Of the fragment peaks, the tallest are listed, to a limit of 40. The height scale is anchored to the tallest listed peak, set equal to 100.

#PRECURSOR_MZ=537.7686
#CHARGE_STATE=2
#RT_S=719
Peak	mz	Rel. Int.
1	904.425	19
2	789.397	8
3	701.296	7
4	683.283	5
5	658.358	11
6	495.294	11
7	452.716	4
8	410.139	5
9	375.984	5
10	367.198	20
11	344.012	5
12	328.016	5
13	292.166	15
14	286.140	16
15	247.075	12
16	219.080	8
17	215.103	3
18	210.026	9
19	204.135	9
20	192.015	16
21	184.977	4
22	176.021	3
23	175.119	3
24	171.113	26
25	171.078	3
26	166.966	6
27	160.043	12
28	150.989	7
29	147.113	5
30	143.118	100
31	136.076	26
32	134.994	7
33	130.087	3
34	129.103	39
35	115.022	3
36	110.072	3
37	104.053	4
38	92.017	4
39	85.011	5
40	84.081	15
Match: AVDMYKYGK, 99%
PTMs: none
Calculated monoisotopic mass: 1073.5216 Da
Mass error: +1.0 ppm
Bond coverage: 7 of 8
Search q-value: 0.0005
Order not fixed by the main ion series: A1-V2
Assignments: immonium K-NH3 = 84.081, immonium M = 104.053, y1-H2O = 129.103, y1-NH3 = 130.087, immonium Y = 136.076, a2 = 143.118, y1 = 147.113, b2 = 171.113, y2 = 204.135, int(VD) = 215.103, int(DM-CO) = 219.080, int(DM) = 247.075, b3 = 286.140, int(YK) = 292.166, y3 = 367.198, int(DMY) = 410.139, y7++ = 452.716, y4 = 495.294, y5 = 658.358, y6 = 789.397, y7 = 904.425

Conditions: The proteins underwent trypsin digestion. Which instrument and fragmentation? Q Exactive HF and HCD.